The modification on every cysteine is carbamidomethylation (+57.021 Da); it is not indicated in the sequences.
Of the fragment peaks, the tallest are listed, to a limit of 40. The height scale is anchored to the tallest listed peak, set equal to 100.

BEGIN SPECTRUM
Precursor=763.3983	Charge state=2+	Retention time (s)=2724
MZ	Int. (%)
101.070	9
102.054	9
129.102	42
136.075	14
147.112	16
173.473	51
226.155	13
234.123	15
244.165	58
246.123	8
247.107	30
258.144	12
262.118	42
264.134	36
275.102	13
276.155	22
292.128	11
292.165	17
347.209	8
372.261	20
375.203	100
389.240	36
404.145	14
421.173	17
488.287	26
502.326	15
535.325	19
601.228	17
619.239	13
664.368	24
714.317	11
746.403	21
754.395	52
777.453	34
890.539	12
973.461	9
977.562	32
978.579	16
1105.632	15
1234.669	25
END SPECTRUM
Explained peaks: 101.070: a1; 102.054: immonium E; 129.102: y1-H2O; 136.075: immonium Y; 147.112: y1; 226.155: y2-H2O; 244.165: y2; 264.134: a2; 275.102: b2-NH3; 292.128: b2; 292.165: YK internal; 372.261: y3; 404.145: b3-NH3; 421.173: b3; 535.325: y4; 619.239: b5-NH3; 664.368: y5; 754.395: prec-H2O 2+; 777.453: y6; 890.539: y7; 973.461: b8-H2O; 977.562: y8; 1105.632: y9; 1234.669: y10
ID: QYEQSIIEYKPK
Estimated confidence: almost certain, 99%
Molecular formula: C70H108N16O22 | Calculated mass: 1524.7824 Da | Precursor error: -0.2 ppm | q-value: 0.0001 | Observed mass: 1524.782 Da

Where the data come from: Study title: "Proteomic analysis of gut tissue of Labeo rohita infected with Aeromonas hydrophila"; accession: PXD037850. Sample from Labeo rohita. Experimental condition: material: intestine tissue; treatment: vehicle (PBS injection); time: 48 hours post infection. The protease used was trypsin. How were the spectra acquired? On Orbitrap Fusion, using HCD.